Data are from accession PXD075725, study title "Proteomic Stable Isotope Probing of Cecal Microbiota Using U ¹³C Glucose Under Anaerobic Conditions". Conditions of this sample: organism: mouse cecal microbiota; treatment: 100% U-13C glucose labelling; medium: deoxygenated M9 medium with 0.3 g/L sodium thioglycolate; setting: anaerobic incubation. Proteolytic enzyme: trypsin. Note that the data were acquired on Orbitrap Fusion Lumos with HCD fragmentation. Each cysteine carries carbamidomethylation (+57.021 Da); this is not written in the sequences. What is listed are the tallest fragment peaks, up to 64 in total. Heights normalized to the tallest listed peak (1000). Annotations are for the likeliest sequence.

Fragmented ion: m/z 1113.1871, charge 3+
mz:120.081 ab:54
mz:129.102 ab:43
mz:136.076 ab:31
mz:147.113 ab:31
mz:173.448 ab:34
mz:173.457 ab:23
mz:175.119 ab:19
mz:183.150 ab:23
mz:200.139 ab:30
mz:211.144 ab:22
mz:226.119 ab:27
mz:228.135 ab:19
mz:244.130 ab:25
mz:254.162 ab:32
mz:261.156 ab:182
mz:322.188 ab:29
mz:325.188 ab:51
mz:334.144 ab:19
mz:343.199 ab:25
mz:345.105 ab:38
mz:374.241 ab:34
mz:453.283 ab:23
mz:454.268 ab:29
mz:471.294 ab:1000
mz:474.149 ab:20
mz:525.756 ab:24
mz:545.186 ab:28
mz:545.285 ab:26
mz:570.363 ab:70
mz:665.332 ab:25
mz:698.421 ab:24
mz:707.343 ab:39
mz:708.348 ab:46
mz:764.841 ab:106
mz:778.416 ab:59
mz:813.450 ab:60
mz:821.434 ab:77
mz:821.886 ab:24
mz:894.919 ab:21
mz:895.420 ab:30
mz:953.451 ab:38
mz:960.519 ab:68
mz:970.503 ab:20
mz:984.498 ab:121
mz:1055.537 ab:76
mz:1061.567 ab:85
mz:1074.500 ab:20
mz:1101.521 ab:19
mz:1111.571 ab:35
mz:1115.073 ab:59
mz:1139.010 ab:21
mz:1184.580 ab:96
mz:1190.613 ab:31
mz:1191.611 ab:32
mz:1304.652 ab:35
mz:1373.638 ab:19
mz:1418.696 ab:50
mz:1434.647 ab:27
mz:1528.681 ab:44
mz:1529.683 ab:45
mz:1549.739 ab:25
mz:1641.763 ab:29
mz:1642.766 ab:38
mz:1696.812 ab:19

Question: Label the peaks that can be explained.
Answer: 147.113 y1 +K | 261.156 y2 +N | 374.241 y3 +I | 471.294 y4 +P | 570.363 y5 +V | 698.421 y6 +Q | 813.450 y7 +D | 960.519 y8 +F | 1061.567 y9 +T | 1190.613 y10 +E | 1304.652 y11 +N | 1418.696 y12 +N | 1549.739 y13 +M | 1696.812 y14 +F | 254.162 b2 +RP | 545.285 b4 +YQ | 708.348 b5 +Y | 821.434 b6 +L | 984.498 b7 +Y | 1055.537 b8 +A | 1184.580 b9 +E | 1528.681 b13 | 764.841 b13^2+ | 1641.763 b14 +I | 894.919 b15^2+ +F | 1139.010 b19^2+ | 129.102 y1-H2O | 244.130 y2-NH3 | 453.283 y4-H2O | 454.268 y4-NH3 | 183.150 internal PI-CO | 200.139 internal QV-CO | 211.144 internal PI | 228.135 internal QV | 325.188 internal QVP | 345.105 internal GGDD | 665.332 internal PYQYL | 120.081 imm. F | 136.076 imm. Y | 895.420 b15^2+ isotope | 1191.611 y10 isotope | 1529.683 b13 isotope | 1642.766 b14 isotope

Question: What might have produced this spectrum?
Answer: RPYQYLYAEGGDDIFMNNETFDQVPINK, high, 99%

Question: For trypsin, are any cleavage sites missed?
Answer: No.

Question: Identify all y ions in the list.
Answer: y1, y2, y3, y4, y5, y6, y7, y8, y9, y10, y11, y12, y13 and y14.

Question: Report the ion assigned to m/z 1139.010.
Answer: m/z 1139.010 is labelled b19^2+, which refers to the first 19 residues (RPYQYLYAEGGDDIFMNNE), charge 2+.